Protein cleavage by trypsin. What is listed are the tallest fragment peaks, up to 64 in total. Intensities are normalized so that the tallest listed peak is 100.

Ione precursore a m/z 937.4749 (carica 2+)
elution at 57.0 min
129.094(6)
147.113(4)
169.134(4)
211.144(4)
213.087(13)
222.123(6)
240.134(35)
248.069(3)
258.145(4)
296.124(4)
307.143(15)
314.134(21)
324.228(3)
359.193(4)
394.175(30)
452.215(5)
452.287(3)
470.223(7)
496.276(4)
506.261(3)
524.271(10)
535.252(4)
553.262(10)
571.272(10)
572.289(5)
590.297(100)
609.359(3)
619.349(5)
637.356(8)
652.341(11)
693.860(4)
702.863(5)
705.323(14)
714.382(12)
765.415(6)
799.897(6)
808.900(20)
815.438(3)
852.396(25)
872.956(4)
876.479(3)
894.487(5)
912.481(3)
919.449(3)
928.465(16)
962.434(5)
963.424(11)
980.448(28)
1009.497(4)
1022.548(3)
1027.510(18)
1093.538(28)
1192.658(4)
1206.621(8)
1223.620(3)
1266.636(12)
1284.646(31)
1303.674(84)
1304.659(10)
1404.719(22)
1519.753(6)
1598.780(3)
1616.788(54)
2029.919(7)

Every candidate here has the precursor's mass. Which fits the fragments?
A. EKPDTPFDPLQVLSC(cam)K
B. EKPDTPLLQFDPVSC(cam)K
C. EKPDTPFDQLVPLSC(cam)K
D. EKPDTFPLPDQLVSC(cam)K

B

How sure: 99%
Labelled peaks:
m/z 147.11: y1
m/z 211.14: internal PL
m/z 213.09: internal PD
m/z 240.13: b2-18
m/z 248.07: internal SC(cam)
m/z 258.15: b2
m/z 296.12: internal PDT-18
m/z 307.14: y2
m/z 314.13: internal PDT
m/z 324.23: internal PLL
m/z 394.18: y3
m/z 452.22: b4-18
m/z 452.29: internal PLLQ
m/z 470.22: b4
m/z 524.27: internal PDTPL
m/z 553.26: b5-18
m/z 571.27: b5
m/z 572.29: y5-18
m/z 590.30: y5
m/z 637.36: internal PDTPLL
m/z 652.34: y11^2
m/z 693.86: y12-18^2
m/z 702.86: y12^2
m/z 705.32: y6
m/z 714.38: internal PLLQFD
m/z 799.90: y14-18^2
m/z 808.90: y14^2
m/z 852.40: y7
m/z 872.96: y15^2
m/z 876.48: b8-18
m/z 894.49: b8
m/z 928.47: p-18^2
m/z 962.43: y8-18
m/z 963.42: y8-17
m/z 980.45: y8
m/z 1022.55: b9
m/z 1093.54: y9
m/z 1206.62: y10
m/z 1266.64: b11-18
m/z 1284.65: b11
m/z 1303.67: y11
m/z 1404.72: y12
m/z 1519.75: y13
m/z 1598.78: y14-18
m/z 1616.79: y14